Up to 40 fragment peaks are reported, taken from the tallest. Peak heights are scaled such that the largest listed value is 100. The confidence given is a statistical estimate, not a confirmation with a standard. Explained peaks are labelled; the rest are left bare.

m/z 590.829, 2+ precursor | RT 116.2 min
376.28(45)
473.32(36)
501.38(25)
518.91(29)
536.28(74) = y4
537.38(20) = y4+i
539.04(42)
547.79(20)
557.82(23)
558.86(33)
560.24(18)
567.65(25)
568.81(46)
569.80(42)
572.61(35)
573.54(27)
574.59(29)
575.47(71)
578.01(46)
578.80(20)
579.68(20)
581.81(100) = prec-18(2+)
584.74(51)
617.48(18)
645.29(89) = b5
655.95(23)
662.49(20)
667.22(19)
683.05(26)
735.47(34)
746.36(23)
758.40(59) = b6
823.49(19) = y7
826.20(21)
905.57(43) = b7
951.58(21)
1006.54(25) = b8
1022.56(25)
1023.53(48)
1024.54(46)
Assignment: [TMT6plex]-GAASELFTR [high, 99%]
Modified residues: a TMT 6/10/11-plex tag on the N-terminus
Formula: C49[13C]4H86N13[15N]O16
Matched intensity: 30%
Bond coverage: 5 of 8
Measured neutral mass: 1179.643 Da
Cleavage: one end was not made by the enzyme

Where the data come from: Sample organism: Rattus norvegicus. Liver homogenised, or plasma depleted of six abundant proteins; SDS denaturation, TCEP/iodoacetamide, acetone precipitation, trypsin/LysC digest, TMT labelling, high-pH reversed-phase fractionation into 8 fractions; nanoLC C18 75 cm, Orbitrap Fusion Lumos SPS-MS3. Recorded for this sample: strain: Han Wistar (RjHan:WI); time: 12 weeks on diet; diet: CDAA and CSAA animals mixed in one TMT plex. The digest was prepared with trypsin. Instrument: Orbitrap Fusion Lumos, CID. MS2 resolution: low (0.5 m/z tolerance).